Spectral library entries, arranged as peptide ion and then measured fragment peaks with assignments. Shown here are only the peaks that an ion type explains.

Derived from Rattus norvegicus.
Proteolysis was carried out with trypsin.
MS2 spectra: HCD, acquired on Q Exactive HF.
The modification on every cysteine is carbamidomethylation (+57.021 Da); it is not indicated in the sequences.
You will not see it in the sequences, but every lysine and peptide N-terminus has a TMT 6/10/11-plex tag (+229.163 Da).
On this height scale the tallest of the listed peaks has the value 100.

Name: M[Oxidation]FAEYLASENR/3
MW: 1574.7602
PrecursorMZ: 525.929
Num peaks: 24
102.055 10 imm. E
112.087 4 imm. R-NH3
120.081 18 imm. F
136.076 100 imm. Y
158.092 4 y1-NH3
175.119 27 y1
230.170 25 tag ion
272.135 5 y2-NH3
289.162 14 y2
377.207 5 b1
418.210 4 y3
505.237 31 y4
524.275 15 b2
558.260 4 y5-H2O
559.254 4 y5-NH3
576.274 63 y5
595.307 12 b3
660.356 18 b4-CH4SO
689.357 18 y6
724.354 44 b4
823.416 8 b5-CH4SO
852.421 5 y7
887.415 27 b5
981.460 4 y8
Reliability: 99%

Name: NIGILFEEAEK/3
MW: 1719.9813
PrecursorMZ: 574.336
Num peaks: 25
102.056 21 imm. E
120.081 100 imm. F
171.113 15 internal IG
230.170 30 tag ion
241.082 7 internal EE-H2O
249.123 10 internal FE-CO
259.093 11 internal EE
277.117 21 internal FE
344.212 10 b1
376.276 72 y1
406.160 7 internal FEE
457.298 8 b2
487.309 9 y2-H2O
505.319 46 y2
514.321 31 b3
576.353 66 y3
599.406 12 a4
627.405 80 b4
687.396 10 y4-H2O
705.399 24 y4
740.486 74 b5
834.440 16 y5
887.553 15 b6
981.502 6 y6
1016.590 8 b7
Reliability: 99%

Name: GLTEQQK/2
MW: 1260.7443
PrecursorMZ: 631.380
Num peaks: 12
230.171 100 tag ion
287.190 11 b1
372.279 11 a2
376.276 55 y1
400.277 18 b2
501.323 8 b3
504.334 11 y2
622.875 23 precursor-NH3++
758.428 14 b5
761.433 10 y4
862.485 18 y5
886.473 10 b6
Reliability: 95%